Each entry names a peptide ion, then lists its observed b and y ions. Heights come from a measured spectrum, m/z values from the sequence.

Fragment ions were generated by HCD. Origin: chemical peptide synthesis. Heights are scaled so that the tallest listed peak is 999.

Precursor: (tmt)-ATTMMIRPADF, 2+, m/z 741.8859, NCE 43
166.086:80 y1,
281.113:110 y2,
301.207:420 b1,
352.150:40 y3,
402.255:210 b2,
449.203:230 y4,
503.303:529 b3,
517.788:200 b7^2+,
601.833:40 b9^2+,
605.304:70 y5,
634.343:999 b4,
659.346:280 b10^2+,
718.388:50 y6,
765.384:769 b5,
849.429:90 y7,
878.468:200 b6,
980.469:60 y8,
1081.517:60 y9,
1182.565:100 y10

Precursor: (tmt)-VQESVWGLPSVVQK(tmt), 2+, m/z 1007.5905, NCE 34
329.239:350 b1,
376.276:430 y1,
457.297:210 b2,
504.334:340 y2,
586.340:280 b3,
603.403:260 y3,
673.372:400 b4,
702.471:90 y4,
772.440:460 b5,
789.503:40 y5,
886.556:999 y6,
958.520:170 b6,
1015.541:370 b7,
1056.661:370 y8,
1128.625:509 b8,
1242.741:290 y9,
1312.710:40 b10,
1428.841:100 y11,
1510.847:50 b12

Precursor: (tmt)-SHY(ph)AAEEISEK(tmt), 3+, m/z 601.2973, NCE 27
296.679:30 y3^2+,
349.149:60 b3^2+,
353.221:30 y4^2+,
376.276:200 y1,
384.668:140 b4^2+,
417.742:10 y5^2+,
420.186:190 b5^2+,
454.261:30 b2,
484.707:330 b6^2+,
505.318:220 y2,
549.229:999 b7^2+,
592.350:799 y3,
605.771:210 b8^2+,
649.287:50 b9^2+,
697.291:20 b3,
705.434:180 y4,
768.328:20 b4,
834.477:60 y5,
839.365:30 b5,
963.520:20 y6,
968.408:40 b6,
1034.557:10 y7,
1097.450:40 b7

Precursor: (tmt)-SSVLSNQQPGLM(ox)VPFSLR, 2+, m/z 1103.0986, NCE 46
175.119:410 y1,
288.203:140 y2,
317.202:470 b1,
375.235:70 y3,
404.234:999 b2,
503.303:709 b3,
522.303:20 y4,
616.387:430 b4,
619.356:210 y5,
703.419:200 b5,
718.425:100 y6,
817.462:130 b6,
945.520:100 b7,
1073.579:40 b8

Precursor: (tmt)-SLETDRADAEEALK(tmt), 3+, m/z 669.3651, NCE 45
317.202:559 b1,
376.276:999 y1,
430.286:440 b2,
466.256:180 b6^2+,
489.360:440 y2,
501.775:30 b7^2+,
559.329:689 b3,
560.397:420 y3,
594.807:40 b9^2+,
616.346:190 y9^2+,
659.328:160 b10^2+,
660.377:320 b4,
689.440:260 y4,
723.849:250 b11^2+,
759.368:110 b12^2+,
775.404:669 b5,
788.904:20 y12^2+,
815.910:20 b13^2+,
818.482:130 y5,
845.446:40 y13^2+,
889.519:280 y6,
931.505:20 b6,
1002.542:40 b7,
1004.546:70 y7,
1075.583:180 y8,
1117.569:110 b8,
1188.606:10 b9,
1317.648:40 b10,
1446.691:100 b11,
1517.728:20 b12,
1630.812:10 b13

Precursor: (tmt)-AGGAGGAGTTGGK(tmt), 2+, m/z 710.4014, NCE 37
301.207:999 b1,
358.229:390 b2,
376.276:569 y1,
415.250:320 b3,
433.297:400 y2,
486.287:569 b4,
490.319:649 y3,
543.309:529 b5,
591.366:769 y4,
600.330:340 b6,
671.367:599 b7,
749.435:679 y6,
829.437:500 b9,
877.494:480 y8,
934.516:839 y9,
1062.574:539 y11,
1119.596:699 y12

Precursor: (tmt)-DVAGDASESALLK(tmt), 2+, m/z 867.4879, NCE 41
345.197:999 b1,
376.276:619 y1,
444.266:350 b2,
489.360:270 y2,
515.303:260 b3,
572.324:110 b4,
602.444:140 y3,
673.481:70 y4,
687.351:669 b5,
758.388:170 b6,
760.513:100 y5,
845.420:110 b7,
889.556:30 y6,
974.463:140 b8,
976.588:40 y7,
1047.625:70 y8,
1061.495:160 b9,
1132.532:130 b10,
1219.673:20 y10,
1245.616:60 b11,
1290.710:30 y11,
1358.700:20 b12,
1389.779:10 y12

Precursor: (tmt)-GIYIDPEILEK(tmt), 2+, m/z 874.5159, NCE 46
287.192:999 b1,
376.276:380 y1,
400.276:889 b2,
505.318:200 y2,
563.339:719 b3,
618.402:170 y3,
676.423:130 b4,
731.486:80 y4,
791.450:549 b5,
860.529:20 y5,
888.503:20 b6,
957.582:150 y6,
1017.545:70 b7